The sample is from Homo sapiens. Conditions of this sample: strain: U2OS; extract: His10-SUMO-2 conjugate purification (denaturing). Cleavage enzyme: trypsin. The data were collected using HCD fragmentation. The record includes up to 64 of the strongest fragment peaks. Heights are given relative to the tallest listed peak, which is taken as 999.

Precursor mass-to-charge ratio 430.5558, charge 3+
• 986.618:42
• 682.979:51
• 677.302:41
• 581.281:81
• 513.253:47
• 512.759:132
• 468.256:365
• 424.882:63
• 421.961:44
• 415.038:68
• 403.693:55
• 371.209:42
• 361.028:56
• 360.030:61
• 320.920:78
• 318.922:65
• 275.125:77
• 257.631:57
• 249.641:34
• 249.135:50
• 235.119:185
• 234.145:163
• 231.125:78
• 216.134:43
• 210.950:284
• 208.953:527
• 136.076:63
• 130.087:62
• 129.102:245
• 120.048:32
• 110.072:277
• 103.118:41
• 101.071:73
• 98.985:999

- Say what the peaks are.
  468.256 [y4], 110.072 [imm(H)], 129.102 [y1-H2O], 234.145 [y2], 512.759 [y8(2+)], 581.281 [y9(2+)], 101.071 [imm(Q)], 136.076 [imm(Y)], 424.882 [precursor-NH3(3+)], 130.087 [y1-NH3], 257.631 [b4-NH3(2+)], 249.135 [b2-NH3], 216.134 [y2-H2O], 371.209 [y3]

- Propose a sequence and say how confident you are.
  {"KHHQYQPHSK": 0.99}

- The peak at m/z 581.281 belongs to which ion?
  The annotation at m/z 581.281 is y9(2+), which stands for the last 9 residues (HHQYQPHSK), charge 2+.

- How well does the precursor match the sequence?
  Calculated m/z 430.5548 implies an error of +2.4 ppm.

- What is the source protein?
  E3 SUMO-protein ligase CBX4 (CBX4, O00257), residues 126 to 135.

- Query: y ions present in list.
  y2, y3, y4, y8 and y9.